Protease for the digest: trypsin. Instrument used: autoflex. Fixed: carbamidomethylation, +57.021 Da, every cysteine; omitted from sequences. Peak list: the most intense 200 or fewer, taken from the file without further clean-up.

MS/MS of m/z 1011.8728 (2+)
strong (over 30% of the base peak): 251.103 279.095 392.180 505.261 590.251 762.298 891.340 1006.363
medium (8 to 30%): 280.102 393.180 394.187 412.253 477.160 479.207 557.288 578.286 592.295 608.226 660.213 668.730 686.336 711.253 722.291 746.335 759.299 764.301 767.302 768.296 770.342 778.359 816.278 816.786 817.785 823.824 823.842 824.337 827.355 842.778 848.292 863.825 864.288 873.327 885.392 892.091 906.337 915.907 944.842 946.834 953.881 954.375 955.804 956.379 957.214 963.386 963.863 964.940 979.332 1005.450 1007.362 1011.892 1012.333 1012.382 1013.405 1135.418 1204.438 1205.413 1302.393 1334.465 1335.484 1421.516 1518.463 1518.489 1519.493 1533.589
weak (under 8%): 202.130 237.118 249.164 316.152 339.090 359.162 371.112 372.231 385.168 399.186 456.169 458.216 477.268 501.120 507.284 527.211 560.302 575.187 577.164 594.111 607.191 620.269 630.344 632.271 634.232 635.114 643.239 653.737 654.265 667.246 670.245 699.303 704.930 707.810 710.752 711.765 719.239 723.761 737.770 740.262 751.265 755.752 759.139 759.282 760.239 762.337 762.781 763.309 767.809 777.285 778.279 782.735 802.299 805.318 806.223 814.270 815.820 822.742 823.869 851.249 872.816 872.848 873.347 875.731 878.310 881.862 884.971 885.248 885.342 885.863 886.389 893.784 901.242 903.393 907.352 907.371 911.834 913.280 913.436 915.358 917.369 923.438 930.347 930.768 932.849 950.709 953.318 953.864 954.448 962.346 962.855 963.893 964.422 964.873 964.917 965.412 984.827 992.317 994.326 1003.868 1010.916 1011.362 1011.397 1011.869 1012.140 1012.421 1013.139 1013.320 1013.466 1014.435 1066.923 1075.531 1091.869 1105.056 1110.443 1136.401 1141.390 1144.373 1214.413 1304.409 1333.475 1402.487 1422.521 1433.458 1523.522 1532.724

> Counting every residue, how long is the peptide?
Its length is 17 residues.

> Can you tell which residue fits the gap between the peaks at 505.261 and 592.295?
The gap is 87.034, which matches serine (S), residue mass 87.032.

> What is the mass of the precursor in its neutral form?
The m/z less the proton mass (1.00728), all multiplied by 2, is 2021.731 Da.

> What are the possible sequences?
DYLLSES[Phospho]EDEGDNDGER (confidence 98%)

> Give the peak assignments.
251.103 a2, 279.095 b2, 280.102 b2 isotope, 392.180 b3, 393.180 b3 isotope, 394.187 b3 2nd isotope, 477.268 a4, 505.261 b4, 590.251 y5, 592.295 b5, 667.246 y12-H3PO4 2+, 710.752 y13-H3PO4 2+, 711.253 y13-H3PO4 2+ isotope, 762.298 y7, 767.302 y14-H3PO4 2+, 767.809 y14-H3PO4 2+ isotope, 816.278 y14 2+, 816.786 y14 2+ isotope, 823.842 y15-H3PO4 2+, 824.337 y15-H3PO4 2+ isotope, 863.825 y15-H2O 2+, 872.816 y15 2+, 873.327 y8-H2O, 891.340 y8, 1006.363 y9, 1007.362 y9 isotope, 1011.869 precursor 2+, 1135.418 y10, 1204.438 y11-H3PO4, 1302.393 y11, 1333.475 y12-H3PO4, 1518.489 y13, 1519.493 y13 isotope, 1533.589 y14-H3PO4

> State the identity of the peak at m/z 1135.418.
The annotation at m/z 1135.418 is y10, which stands for the last 10 residues (EDEGDNDGER), charge 1+.

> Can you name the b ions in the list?
b2, b3, b4 and b5.